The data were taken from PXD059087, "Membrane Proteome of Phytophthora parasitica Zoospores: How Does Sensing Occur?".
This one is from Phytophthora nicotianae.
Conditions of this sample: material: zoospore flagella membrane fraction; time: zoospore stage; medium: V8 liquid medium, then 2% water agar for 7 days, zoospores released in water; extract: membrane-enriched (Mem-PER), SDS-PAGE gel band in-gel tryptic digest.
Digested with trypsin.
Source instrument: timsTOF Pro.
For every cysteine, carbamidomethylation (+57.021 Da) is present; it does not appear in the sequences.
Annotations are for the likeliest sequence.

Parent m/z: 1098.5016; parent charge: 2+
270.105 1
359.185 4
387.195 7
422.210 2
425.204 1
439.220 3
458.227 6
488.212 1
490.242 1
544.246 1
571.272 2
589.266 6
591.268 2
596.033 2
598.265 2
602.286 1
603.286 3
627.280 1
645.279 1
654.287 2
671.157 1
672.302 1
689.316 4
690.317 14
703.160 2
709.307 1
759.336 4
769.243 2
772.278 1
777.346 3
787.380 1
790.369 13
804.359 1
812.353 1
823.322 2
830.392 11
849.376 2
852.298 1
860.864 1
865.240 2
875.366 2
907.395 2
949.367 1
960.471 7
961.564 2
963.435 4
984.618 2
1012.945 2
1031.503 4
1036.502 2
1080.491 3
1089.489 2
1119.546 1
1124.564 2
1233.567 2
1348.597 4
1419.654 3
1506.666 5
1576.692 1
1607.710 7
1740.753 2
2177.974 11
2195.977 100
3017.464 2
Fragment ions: y3 (439.220); y4 (602.286); y5 (689.316); y6 (790.369); y8 (960.471); y9 (1031.503); y11 (1233.567); y12 (1348.597); y14 (1506.666); y15 (1607.710); y15^2 (804.359); b4 (387.195); b5 (458.227); b6 (589.266); b7 (690.317); b8 (777.346); y16-18^2 (860.864); b3-18 (270.105); b7-18 (672.302); b8-18 (759.336); b17-18 (1576.692); parent-18^2 (1089.489); parent (2195.977)
Peptide: TADVAMTSADDSAGLTSYYEK
Match confidence: very likely, 90%
PTMs: none
Mass error: +14.1 ppm
Intensity explained: 68%
Bond coverage: 13 of 20
Observed mass: 2194.989 Da
Order not shown by the fragments: T1-V4, D11-S12, G14-L15, Y19-K21